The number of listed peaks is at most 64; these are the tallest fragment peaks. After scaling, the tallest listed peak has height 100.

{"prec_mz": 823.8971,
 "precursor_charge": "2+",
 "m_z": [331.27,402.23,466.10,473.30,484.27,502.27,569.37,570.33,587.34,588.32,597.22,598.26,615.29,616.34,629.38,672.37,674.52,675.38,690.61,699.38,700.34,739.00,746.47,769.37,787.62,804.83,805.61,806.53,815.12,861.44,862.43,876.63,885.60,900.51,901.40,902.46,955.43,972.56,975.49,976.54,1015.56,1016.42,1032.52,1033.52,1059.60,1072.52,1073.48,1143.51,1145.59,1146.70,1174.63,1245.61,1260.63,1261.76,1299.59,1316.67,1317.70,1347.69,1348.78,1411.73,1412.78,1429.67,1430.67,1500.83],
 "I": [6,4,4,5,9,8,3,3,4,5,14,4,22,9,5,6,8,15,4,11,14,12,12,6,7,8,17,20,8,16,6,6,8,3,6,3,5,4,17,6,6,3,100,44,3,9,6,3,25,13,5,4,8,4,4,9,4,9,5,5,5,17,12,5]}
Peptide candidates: {"GLESDIGNDASDAAIAK": "99%"}
Precursor mass error: +0.1 ppm
Bonds covered: 15 of 16
Source protein: Uncharacterized protein (D5086_026774, A0ACC4B2X5)
Residues: 491-507
Explained peaks: {"y3 +IAK": 331.27, "y4 +A": 402.23, "y5 +A": 473.30, "y6 +D": 588.32, "y7 +S": 675.38, "y8 +A": 746.47, "y9 +D": 861.44, "y10 +N": 975.49, "y11 +G": 1032.52, "y12 +I": 1145.59, "y13 +D": 1260.63, "y14 +S": 1347.69, "y14^2": 674.52, "y15^2 +E": 739.00, "b5": 502.27, "b6 +I": 615.29, "b7 +G": 672.37, "b9 +ND": 901.40, "b10 +A": 972.56, "b11 +S": 1059.60, "b12 +D": 1174.63, "b13 +A": 1245.61, "b14 +A": 1316.67, "b15 +I": 1429.67, "b16 +A": 1500.83, "y11-NH3": 1015.56, "b5-H2O": 484.27, "b6-H2O": 597.22, "b8-NH3": 769.37, "b10-NH3": 955.43, "b14-NH3": 1299.59, "b15-H2O": 1411.73, "b15-NH3": 1412.78, "a6": 587.34, "b6 13C": 616.34, "y9 13C": 862.43, "b9 13C": 902.46, "y10 13C": 976.54, "y11-NH3 13C": 1016.42, "y11 13C": 1033.52, "y12 13C": 1146.70, "y13 13C": 1261.76, "b14 13C": 1317.70, "y14 13C": 1348.78, "b15 13C": 1430.67}

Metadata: The sample was prepared from Populus tremula x Populus alba. Sample conditions: strain: INRA 717-1B4; material: leaf; extract: chitin bead affinity pull-down, SDS-PAGE gel slice in-gel tryptic digest. Protein cleavage by trypsin. These spectra were measured on LTQ Orbitrap Velos. Fragment masses are of low resolution, good to about 0.5 m/z.